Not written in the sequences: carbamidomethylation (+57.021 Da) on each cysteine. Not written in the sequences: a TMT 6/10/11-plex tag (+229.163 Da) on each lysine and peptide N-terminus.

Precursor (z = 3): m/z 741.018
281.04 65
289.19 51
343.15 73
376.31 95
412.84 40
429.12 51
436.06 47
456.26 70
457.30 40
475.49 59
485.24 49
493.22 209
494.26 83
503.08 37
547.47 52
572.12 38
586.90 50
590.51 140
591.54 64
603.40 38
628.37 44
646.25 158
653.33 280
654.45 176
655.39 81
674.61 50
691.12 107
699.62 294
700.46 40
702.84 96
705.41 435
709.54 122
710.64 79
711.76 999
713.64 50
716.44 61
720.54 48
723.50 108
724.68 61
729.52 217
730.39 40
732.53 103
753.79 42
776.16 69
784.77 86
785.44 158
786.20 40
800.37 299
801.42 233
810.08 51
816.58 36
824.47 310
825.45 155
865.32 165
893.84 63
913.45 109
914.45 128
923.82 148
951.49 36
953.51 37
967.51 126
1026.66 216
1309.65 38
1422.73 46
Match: SLCFSPDGSQLFCGFNR
Confidence: 99%
Could also be: none
Intensity explained: 42% | Bond coverage: 7 of 16 | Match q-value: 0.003 | From protein: Telomerase Cajal body protein 1 (WRAP53, Q9BUR4) | Location: 282-298 | Protein's organism: Homo sapiens | Observed mass: 2220.032 Da | Specificity: one end was not made by the enzyme | Residues the ladder does not order: S1-C3, F4-S5, P6-G8, S9-Q10, G14-R17
Marked peaks: y4 493.22; y4 isotope 494.26; b8(2+) 547.47; y5 653.33; y12(2+) 699.62; b11-H2O(2+) or b11-NH3(2+) 702.84; b11(2+) 711.76; b12(2+) 784.77; y6 800.37; y14(2+) 816.58; b5 824.47; b5 isotope 825.45; b13(2+) 865.32; y7 913.45

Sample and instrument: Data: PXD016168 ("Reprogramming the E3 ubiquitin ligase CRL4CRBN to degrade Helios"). The sample originates from Homo sapiens. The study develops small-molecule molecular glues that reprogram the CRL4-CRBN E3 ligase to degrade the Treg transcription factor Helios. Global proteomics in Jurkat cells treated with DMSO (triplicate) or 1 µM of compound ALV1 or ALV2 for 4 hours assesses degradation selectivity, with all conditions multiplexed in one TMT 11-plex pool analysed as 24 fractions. Recorded for this sample: run type: fraction series; strain: Jurkat; material: cells; health: T-cell acute lymphoblastic leukemia cell line; time: 4 hours; tmt channels: vehicle (DMSO) x3, ALV1 1 µM, ALV2 1 µM; fraction: 10. Proteins were proteolysed with trypsin. These are CID spectra acquired on Orbitrap Fusion Lumos. Fragments were measured at unit resolution, so match them within 0.5 m/z.